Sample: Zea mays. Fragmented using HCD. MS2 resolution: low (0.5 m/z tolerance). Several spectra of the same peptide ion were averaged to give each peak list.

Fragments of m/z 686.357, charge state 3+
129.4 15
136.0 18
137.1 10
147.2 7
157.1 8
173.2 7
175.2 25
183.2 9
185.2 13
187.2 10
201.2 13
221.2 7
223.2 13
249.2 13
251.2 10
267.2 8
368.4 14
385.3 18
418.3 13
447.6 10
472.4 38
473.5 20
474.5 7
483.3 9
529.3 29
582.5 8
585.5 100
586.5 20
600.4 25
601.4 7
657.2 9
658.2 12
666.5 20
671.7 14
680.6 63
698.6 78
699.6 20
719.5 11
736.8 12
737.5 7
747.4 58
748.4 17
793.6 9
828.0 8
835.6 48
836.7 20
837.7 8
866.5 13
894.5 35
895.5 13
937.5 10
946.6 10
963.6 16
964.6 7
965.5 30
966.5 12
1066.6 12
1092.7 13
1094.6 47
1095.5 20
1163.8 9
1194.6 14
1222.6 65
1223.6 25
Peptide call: RGAEDAFFAEQHILSPLR
Assignment confidence: near certain
Other possibilities: -
Mods: none
Molecular formula: C92H141N27O27
Calculated mass: 2056.0490 Da
Intensity explained: 72%
Bond coverage: 12 of 17
Annotated peaks: y1 = 175.2, b3-H2O = 267.2, y3-NH3 = 368.4, y3 = 385.3, y7(2+) = 418.3, y4 = 472.4, b9(2+) = 483.3, b5 = 529.3, y10(2+) = 582.5, y5 = 585.5, y5 isotope = 586.5, b6 = 600.4, b6 isotope = 601.4, y6 = 698.6, y6 isotope = 699.6, a7 = 719.5, b13(2+) = 736.8, b7 = 747.4, b7 isotope = 748.4, b14(2+) = 793.6, b15-H2O(2+) = 828.0, y7 = 835.6, y7 isotope = 836.7, a8 = 866.5, b8 = 894.5, b8 isotope = 895.5, y8-NH3 = 946.6, y8 = 963.6, y8 isotope = 964.6, b9 = 965.5, b9 isotope = 966.5, y9 = 1092.7, b10 = 1094.6, b10 isotope = 1095.5, y10 = 1163.8, b11 = 1222.6, b11 isotope = 1223.6